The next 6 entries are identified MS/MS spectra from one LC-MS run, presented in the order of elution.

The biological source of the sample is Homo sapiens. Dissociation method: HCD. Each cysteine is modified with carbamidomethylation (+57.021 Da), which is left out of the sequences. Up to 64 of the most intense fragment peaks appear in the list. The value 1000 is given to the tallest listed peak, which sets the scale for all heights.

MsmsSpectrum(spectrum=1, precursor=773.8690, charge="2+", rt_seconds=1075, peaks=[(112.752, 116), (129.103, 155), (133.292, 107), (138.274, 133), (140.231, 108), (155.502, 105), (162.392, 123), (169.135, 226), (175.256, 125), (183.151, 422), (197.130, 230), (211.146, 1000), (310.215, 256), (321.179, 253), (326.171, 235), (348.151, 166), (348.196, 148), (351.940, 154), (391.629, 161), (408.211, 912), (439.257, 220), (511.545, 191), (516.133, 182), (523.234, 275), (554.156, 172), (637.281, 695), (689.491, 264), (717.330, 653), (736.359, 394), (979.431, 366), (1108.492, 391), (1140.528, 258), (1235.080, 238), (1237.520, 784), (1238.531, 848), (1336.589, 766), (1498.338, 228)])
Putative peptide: IPVEENEVNDSSSK (0.99)
Precursor mass error: +4.9 ppm
Bonds covered: 10 of 13
Fragment ions: 321.179 y3, 408.211 y4, 523.234 y5, 637.281 y6, 736.359 y7, 979.431 y9, 1108.492 y10, 1237.520 y11, 1336.589 y12, 717.330 y13²⁺, 211.146 b2, 310.215 b3, 439.257 b4, 129.103 y1-H2O, 183.151 a2, 169.135 PV-CO internal, 197.130 PV internal, 326.171 PVE internal, 1238.531 y11 iso1

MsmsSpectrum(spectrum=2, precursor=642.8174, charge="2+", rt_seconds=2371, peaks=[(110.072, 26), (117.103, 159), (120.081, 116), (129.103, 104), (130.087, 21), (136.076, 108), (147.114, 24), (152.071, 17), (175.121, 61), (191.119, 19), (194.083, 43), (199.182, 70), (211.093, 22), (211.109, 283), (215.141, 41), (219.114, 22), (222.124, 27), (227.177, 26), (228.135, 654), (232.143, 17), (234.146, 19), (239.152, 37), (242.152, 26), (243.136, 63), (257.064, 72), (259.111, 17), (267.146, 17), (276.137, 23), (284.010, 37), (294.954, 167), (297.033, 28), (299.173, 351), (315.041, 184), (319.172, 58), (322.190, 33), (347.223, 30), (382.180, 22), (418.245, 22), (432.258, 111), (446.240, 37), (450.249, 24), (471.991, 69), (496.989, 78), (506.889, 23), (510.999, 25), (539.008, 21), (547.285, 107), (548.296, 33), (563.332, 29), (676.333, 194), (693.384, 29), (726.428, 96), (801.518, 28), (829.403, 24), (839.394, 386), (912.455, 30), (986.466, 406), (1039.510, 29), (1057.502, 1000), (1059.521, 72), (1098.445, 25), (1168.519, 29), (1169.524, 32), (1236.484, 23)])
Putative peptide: VQAFYEDLSGR (0.99)
Precursor mass error: +4.4 ppm
Bonds covered: 9 of 10
Fragment ions: 175.121 y1, 232.143 y2, 319.172 y3, 432.258 y4, 547.285 y5, 676.333 y6, 839.394 y7, 986.466 y8, 1057.502 y9, 228.135 b2, 299.173 b3, 446.240 b4, 1168.519 y10-NH3, 211.109 b2-NH3, 418.245 a4, 191.119 AF-CO internal, 219.114 AF internal, 382.180 AFY internal, 120.081 immonium F, 136.076 immonium Y, 1169.524 y10-NH3 iso1

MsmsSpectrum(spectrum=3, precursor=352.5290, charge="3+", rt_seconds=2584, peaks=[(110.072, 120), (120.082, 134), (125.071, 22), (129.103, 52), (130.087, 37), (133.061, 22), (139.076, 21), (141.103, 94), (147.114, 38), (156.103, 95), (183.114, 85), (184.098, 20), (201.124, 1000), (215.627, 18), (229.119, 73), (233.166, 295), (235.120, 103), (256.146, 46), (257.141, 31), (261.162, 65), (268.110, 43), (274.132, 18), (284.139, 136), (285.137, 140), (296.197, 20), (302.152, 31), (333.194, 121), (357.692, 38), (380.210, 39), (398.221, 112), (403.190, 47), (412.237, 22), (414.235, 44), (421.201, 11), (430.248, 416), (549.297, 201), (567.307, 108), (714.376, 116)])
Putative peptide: DIIFHPWK (0.99)
Precursor mass error: +4.9 ppm
Bonds covered: 6 of 7
Fragment ions: 147.114 y1, 333.194 y2, 430.248 y3, 215.627 y3²⁺, 567.307 y4, 714.376 y5, 357.692 y5²⁺, 414.235 y6²⁺, 229.119 b2, 129.103 y1-H2O, 130.087 y1-NH3, 412.237 y3-H2O, 549.297 y4-H2O, 201.124 a2, 233.166 IF-CO internal, 235.120 HP internal, 256.146 PW-CO internal, 257.141 FH-CO internal, 261.162 IF internal, 284.139 PW internal, 285.137 FH internal, 398.221 IFH internal, 421.201 HPW internal, 110.072 immonium H, 120.082 immonium F

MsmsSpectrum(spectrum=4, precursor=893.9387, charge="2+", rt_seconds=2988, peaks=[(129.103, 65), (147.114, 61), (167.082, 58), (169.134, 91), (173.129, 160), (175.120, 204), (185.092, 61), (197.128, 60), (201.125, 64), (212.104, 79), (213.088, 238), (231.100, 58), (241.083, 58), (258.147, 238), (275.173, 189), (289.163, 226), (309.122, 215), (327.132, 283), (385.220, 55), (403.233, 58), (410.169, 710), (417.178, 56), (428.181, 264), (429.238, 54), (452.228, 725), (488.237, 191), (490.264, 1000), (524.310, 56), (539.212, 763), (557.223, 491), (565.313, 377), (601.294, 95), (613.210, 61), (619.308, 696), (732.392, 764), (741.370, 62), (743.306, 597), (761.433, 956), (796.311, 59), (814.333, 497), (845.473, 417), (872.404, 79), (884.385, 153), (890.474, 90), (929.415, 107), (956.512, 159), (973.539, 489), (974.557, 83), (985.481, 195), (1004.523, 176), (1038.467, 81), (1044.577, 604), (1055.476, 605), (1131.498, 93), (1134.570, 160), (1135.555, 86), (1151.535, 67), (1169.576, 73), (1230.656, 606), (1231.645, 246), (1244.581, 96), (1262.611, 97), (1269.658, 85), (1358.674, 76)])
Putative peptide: (pyro)-QSQTEWAQLLESQQK (0.99)
Precursor mass error: +5.3 ppm
Bonds covered: 12 of 14
Fragment ions: 147.114 y1, 275.173 y2, 403.233 y3, 490.264 y4, 619.308 y5, 732.392 y6, 845.473 y7, 973.539 y8, 1044.577 y9, 1230.656 y10, 327.132 b3, 428.181 b4, 557.223 b5, 743.306 b6, 814.333 b7, 1055.476 b9, 129.103 y1-H2O, 258.147 y2-NH3, 385.220 y3-H2O, 601.294 y5-H2O, 956.512 y8-NH3, 309.122 b3-H2O, 410.169 b4-H2O, 539.212 b5-H2O, 1038.467 b9-NH3, 1151.535 b10-NH3, 213.088 TE-H2O internal, 231.100 TE internal, 417.178 TEW internal

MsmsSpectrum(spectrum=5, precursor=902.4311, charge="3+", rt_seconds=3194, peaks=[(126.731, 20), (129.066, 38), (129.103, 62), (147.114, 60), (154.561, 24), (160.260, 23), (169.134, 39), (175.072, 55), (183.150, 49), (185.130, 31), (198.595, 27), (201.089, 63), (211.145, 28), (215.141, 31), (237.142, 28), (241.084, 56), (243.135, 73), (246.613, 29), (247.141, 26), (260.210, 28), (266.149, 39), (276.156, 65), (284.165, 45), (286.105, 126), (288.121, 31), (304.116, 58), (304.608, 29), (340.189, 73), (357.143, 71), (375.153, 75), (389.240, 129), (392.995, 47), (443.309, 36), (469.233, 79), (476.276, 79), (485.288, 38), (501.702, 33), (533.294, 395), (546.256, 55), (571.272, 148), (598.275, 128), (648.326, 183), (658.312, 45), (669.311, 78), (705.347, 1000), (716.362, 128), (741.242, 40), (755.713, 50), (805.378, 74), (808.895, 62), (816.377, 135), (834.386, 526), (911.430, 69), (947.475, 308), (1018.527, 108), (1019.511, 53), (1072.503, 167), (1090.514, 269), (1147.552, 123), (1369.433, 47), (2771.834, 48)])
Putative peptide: SSEAPVSFDGLPLEEEALEGDGSLEK (0.99)
Precursor mass error: +4.1 ppm
Bonds covered: 17 of 25
Fragment ions: 147.114 y1, 276.156 y2, 389.240 y3, 476.276 y4, 533.294 y5, 648.326 y6, 705.347 y7, 834.386 y8, 947.475 y9, 1147.552 y11, 175.072 b2, 304.116 b3, 375.153 b4, 571.272 b6, 658.312 b7, 805.378 b8, 1090.514 b11, 129.103 y1-H2O, 816.377 y8-H2O, 286.105 b3-H2O, 357.143 b4-H2O, 1072.503 b11-H2O, 183.150 LP-CO internal, 185.130 AL internal, 201.089 EA internal, 211.145 LP internal, 215.141 LE-CO internal, 243.135 LE internal, 266.149 PVS-H2O internal, 284.165 PVS internal, 288.121 SEA internal, 340.189 PLE internal, 469.233 PLEE internal, 546.256 PVSFD internal, 598.275 PLEEE internal, 669.311 PLEEEA internal

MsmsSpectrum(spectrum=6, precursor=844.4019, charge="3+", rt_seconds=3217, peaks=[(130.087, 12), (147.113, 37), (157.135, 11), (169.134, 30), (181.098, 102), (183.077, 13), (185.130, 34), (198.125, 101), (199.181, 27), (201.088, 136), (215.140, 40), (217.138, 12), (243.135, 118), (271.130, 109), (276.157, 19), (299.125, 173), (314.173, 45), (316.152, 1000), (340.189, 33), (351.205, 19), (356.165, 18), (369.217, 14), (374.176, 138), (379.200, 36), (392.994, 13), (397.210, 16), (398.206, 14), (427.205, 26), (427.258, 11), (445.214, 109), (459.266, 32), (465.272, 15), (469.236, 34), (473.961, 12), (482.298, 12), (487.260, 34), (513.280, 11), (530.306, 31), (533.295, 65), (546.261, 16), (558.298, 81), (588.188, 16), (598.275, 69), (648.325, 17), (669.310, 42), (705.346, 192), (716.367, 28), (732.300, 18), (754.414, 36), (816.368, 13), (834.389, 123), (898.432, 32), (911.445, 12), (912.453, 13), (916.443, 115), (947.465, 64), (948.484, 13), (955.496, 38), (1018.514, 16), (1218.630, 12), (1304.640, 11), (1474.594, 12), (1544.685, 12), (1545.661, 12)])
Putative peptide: EAPVSFDGLPLEEEALEGDGSLEK (0.90)
Precursor mass error: -4.9 ppm
Bonds covered: 11 of 23
Fragment ions: 147.113 y1, 276.157 y2, 533.295 y5, 648.325 y6, 705.346 y7, 834.389 y8, 947.465 y9, 1018.514 y10, 201.088 b2, 397.210 b4, 916.443 b9, 130.087 y1-NH3, 316.152 y6-NH3²⁺, 183.077 b2-H2O, 379.200 b4-H2O, 898.432 b9-H2O, 369.217 a4, 157.135 AL-CO internal, 185.130 AL internal, 215.140 LE-CO internal, 243.135 LE internal, 314.173 EAL internal, 340.189 PLE internal, 546.261 PVSFD internal, 598.275 PLEEE internal, 669.310 PLEEEA internal